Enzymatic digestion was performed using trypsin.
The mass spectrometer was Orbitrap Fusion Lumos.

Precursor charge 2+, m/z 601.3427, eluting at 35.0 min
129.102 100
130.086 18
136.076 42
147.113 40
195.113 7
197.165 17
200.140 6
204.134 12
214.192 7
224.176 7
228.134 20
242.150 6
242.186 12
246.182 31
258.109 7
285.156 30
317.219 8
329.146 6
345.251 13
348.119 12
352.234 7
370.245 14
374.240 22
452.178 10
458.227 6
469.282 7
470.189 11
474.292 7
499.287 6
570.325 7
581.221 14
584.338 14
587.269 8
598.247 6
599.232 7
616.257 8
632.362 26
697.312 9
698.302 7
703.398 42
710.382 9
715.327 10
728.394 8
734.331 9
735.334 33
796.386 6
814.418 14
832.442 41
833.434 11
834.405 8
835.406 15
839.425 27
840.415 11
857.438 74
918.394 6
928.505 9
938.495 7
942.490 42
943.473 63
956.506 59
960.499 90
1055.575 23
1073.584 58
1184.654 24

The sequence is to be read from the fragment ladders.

At charge 2+, a precursor m/z of 601.3427 gives a neutral mass of 1200.671 Da.

y-ion series, C-terminus onward, starting at 19.018 (water plus a proton):
y1 147.113: +128.095 = K
y2 246.182: +99.069 = V
y3 345.251: +99.069 = V
y4 474.292: +129.041 = E
y6 632.362: +158.070 = a gap that may be A + S, or G + T (this step gives no order)
y7 703.398: +71.036 = A
y8 832.442: +129.044 = E
y9 960.499: +128.057 = Q
y10 1073.584: +113.085 = L/I
Subtracting the last y ion from MH+: 128.09 = K

Starting from a proton (1.007), the b series reads from the N-terminus:
b2 242.186: +241.179 = a gap that may be K + L/I (this step gives no order)
b3 370.245: +128.059 = Q
b4 499.287: +129.042 = E
b5 570.325: +71.038 = A
b7 728.394: +158.069 = a gap that may be A + S, or G + T (this step gives no order)
b8 857.438: +129.044 = E
b9 956.506: +99.068 = V
b10 1055.575: +99.069 = V
Subtracting water and the last b ion from MH+: 128.09 = K

That gives KLQEA[158.069 Da]EVVK; these steps do not settle the rest. Any L could be I.

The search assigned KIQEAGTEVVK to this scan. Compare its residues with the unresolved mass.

158.069 Da is GT, whose residues add up to 158.069.
Whole peptide: calculated 1200.671 Da, measured 1200.671.

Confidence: 99%
Explained peaks: y1-18 (129.102), y9 (960.499), b8 (857.438), y9-17 (943.473), b9 (956.506), y10 (1073.584), y7 (703.398), y9-18 (942.490), y8 (832.442), y1 (147.113), y2 (246.182), b8-18 (839.425), y6 (632.362), b10 (1055.575), y1-17 (130.086), b3 (370.245), y3 (345.251), b2 (242.186), b8-17 (840.415), b7-18 (710.382), a9 (928.505), b7 (728.394), b9-18 (938.495), b3-18 (352.234), a2 (214.192), int(QE) (258.109), b2-18 (224.176), y4 (474.292), b5 (570.325), int(QEA) (329.146), int(IQ) (242.150), b4 (499.287)